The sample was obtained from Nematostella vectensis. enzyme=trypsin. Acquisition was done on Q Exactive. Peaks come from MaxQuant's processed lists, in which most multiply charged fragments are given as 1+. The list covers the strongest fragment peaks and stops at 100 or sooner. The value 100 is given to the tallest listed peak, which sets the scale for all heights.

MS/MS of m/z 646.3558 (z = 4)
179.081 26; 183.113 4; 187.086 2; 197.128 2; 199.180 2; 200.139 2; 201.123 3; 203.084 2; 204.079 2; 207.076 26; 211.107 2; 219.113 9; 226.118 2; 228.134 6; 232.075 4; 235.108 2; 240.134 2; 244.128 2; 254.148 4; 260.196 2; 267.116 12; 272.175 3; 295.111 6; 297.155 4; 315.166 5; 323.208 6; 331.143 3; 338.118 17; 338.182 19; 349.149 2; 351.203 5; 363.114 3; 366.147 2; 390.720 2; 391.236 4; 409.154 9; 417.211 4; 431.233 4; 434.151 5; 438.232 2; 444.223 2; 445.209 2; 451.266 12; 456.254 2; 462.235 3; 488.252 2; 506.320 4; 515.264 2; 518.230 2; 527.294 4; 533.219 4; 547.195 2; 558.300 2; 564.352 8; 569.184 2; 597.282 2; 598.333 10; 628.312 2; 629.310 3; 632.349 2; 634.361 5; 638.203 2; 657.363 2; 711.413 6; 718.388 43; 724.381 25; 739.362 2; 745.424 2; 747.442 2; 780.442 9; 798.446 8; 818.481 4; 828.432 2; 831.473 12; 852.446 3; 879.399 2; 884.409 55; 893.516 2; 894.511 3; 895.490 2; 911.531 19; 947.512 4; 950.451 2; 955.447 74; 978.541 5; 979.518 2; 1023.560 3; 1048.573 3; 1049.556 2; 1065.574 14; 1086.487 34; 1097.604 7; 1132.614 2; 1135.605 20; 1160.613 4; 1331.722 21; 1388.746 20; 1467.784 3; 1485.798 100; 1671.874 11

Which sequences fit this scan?
KNNVAAISLWPGPVSTEAIKDMLK
Confidence: almost certain
Other possibilities: none

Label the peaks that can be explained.
226.118 b2-NH3, 254.148 internal-GPV, 260.196 y2, 351.203 internal-PGPV, 390.720 b8-H2O^2, 391.236 y3, 438.232 internal-PGPVS, 456.254 b4, 488.252 y4-H2O, 527.294 b5, 598.333 b6, 634.361 y5, 657.363 y12-H2O^2, 711.413 b7, 747.442 y6, 780.442 b8-H2O, 798.446 b8, 818.481 y7, 893.516 b9-H2O, 894.511 b9-NH3, 911.531 b9, 947.512 y8, 1048.573 y9, 1097.604 b10, 1135.605 y10, 1331.722 y12, 1388.746 y13, 1467.784 y14-H2O, 1485.798 y14, 1671.874 y15

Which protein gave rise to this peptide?
Dehydrogenase/reductase SDR family member 1 (NEMVEDRAFT_v1g172704, A7SP30), residues 186 to 209.

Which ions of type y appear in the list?
y2, y3, y5, y6, y7, y8, y9, y10, y12, y13, y14 and y15.

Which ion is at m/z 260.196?
m/z 260.196 is due to y2, that is, the last 2 residues (LK), charge 1+.

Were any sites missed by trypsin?
Missed sites: 2, after K1 and K20.